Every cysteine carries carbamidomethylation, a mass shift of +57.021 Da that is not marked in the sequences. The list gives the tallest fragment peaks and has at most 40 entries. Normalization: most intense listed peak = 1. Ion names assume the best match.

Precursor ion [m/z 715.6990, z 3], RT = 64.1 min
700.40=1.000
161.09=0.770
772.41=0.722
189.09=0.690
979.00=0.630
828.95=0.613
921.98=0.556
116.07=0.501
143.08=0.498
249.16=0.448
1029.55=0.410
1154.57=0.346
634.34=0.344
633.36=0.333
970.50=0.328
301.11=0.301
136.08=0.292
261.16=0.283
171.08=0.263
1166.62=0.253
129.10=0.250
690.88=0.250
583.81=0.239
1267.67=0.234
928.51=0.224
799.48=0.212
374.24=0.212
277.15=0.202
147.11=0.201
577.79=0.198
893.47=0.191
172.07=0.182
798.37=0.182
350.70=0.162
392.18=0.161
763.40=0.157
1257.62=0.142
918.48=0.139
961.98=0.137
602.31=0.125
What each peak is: 147.11 [y1], 261.16 [y3], 374.24 [y4], 700.40 [y7], 350.70 [y7^2+], 928.51 [y9], 1029.55 [y10], 1166.62 [y11], 583.81 [y11^2+], 1267.67 [y12], 634.34 [y12^2+], 690.88 [y13^2+], 772.41 [y14^2+], 828.95 [y15^2+], 893.47 [y16^2+], 921.98 [y17^2+], 979.00 [y18^2+], 189.09 [b2], 129.10 [y1-H2O], 763.40 [y14-H2O^2+], 970.50 [y18-NH3^2+], 171.08 [b2-H2O], 161.09 [a2], 172.07 [int. NG], 301.11 [int. NGE], 136.08 [imm(Y)]
Putative peptide: STNGEIYLTHTEVPTQLGGK
Confidence: firm
Other possibilities: nothing close
Formula: C93H149N25O33 | Mass error: +0.1 ppm | Explained intensity: 73% | Bonds covered: 14 of 19 | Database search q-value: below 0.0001 | Measured neutral mass: 2144.075 Da
Further peaks fit a co-eluting peptide: YIDYKDPEFLK (2+, m/z 715.86): 277.15 [b2], 392.18 [b3], 633.36 [y5], 798.37 [b6], 1154.57 [y9]

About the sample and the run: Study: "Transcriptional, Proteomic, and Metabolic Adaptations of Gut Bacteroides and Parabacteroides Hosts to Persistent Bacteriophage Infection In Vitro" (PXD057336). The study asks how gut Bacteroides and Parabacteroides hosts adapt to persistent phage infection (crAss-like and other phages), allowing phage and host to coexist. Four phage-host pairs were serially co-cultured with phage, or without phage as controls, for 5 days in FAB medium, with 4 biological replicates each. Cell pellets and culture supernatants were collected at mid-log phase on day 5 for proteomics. The sample was digested using trypsin. Peptides were fragmented with HCD and the spectra were recorded on Orbitrap Exploris 480.